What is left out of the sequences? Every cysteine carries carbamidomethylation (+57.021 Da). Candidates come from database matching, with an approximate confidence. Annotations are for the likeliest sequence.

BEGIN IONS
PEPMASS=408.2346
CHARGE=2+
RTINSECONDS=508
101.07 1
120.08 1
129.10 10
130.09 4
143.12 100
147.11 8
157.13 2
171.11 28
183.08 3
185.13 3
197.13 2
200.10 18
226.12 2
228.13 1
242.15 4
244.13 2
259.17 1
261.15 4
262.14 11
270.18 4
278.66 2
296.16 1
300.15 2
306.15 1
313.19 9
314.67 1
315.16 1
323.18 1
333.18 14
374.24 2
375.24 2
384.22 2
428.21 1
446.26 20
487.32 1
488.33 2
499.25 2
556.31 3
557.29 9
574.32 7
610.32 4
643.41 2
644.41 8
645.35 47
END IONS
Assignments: 147.11 (y1), 262.14 (y2), 333.18 (y3), 446.26 (y4), 574.32 (y5), 645.35 (y6), 323.18 (y6²⁺), 171.11 (b2), 242.15 (b3), 129.10 (y1-H2O), 130.09 (y1-NH3), 244.13 (y2-H2O), 315.16 (y3-H2O), 556.31 (y5-H2O), 557.29 (y5-NH3), 278.66 (y5-H2O²⁺), 314.67 (y6-NH3²⁺), 143.12 (a2), 157.13 (LA-CO internal), 185.13 (LA internal), 200.10 (AQ internal), 300.15 (LAD internal), 313.19 (LAQ internal), 384.22 (AQLA internal), 101.07 (Imm-Q)
Proposed peptide: GLAQLADK, probability 0.99
Formula: C35H62N10O12
Share of listed intensity explained: 87%
Backbone bonds with an ion: 6 of 7
From protein: Probable malate dehydrogenase 2, mitochondrial (mdhB, Q54D04)
Location: 184-191
Stretches of unproven order: G1-L2

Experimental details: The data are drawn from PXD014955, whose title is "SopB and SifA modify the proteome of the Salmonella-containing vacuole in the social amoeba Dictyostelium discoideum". The study's record names Dictyostelium discoideum and Salmonella enterica subsp. enterica serovar Typhimurium str. 14028S. The study asks how the Salmonella Typhimurium effectors SopB and SifA remodel the Salmonella-containing vacuole in the amoeba Dictyostelium discoideum. Fractions enriched in the vacuoles were isolated from amoebae infected with wild-type, sopB or sifA bacteria and analysed by gel-fractionated shotgun proteomics. Conditions of this sample: fraction: gel slice 7. Proteolysis: trypsin. Peptides were fragmented with HCD and the spectra were recorded on Q Exactive.